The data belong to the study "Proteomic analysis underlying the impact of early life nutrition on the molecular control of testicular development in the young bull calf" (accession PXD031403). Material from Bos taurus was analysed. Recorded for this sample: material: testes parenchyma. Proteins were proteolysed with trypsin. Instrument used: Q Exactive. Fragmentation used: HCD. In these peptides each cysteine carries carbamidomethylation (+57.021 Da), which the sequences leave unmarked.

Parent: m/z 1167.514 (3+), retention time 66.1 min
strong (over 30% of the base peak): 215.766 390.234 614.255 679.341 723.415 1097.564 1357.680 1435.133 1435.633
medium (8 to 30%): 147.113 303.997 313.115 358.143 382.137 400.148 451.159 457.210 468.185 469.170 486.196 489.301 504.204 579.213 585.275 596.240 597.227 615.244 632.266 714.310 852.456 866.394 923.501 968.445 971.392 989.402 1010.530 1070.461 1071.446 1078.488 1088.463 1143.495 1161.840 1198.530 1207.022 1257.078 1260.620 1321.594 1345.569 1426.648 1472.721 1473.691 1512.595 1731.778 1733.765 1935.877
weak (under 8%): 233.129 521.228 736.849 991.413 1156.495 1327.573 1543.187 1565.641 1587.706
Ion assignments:
723.415 → y7
1435.633 → y27++ isotope
1357.680 → y13
679.341 → y13++
1435.133 → y27++
390.234 → y4
614.255 → b7-H2O
1097.564 → y11
632.266 → b7
1010.530 → y10
400.148 → b5-NH3
968.445 → y19++
615.244 → b7-NH3
1198.530 → b12-H2O
923.501 → y9
852.456 → y8
313.115 → b4-NH3
486.196 → b6-H2O
866.394 → y17++
1078.488 → y21++
1935.877 → y19
1472.721 → y14
1731.778 → y17
1161.840 → precursor-NH3+++
1426.648 → y27-NH3++
1070.461 → b11-H2O
971.392 → b10-H2O
489.301 → y5
457.210 → int PMEV
504.204 → b6
358.143 → int PME
1088.463 → b11
147.113 → y1
714.310 → int PMEVQE
1071.446 → b11-NH3
1345.569 → b13
989.402 → b10
1207.022 → y23++
1260.620 → y12
1587.706 → y15
736.849 → y14++
1327.573 → b13-H2O
1565.641 → b15
Peptide candidates:
1) QGSGSSQPMEVQEGYGFGSDDPYSSAEPHVSGVK 0.99
Bond coverage: 19 of 33 | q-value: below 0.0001 | Residues the ladder does not order: Q1-S6, P8-E10, Q12-E13, G14-Y15, G16-F17, G18-S19, P28-H29, S31-V33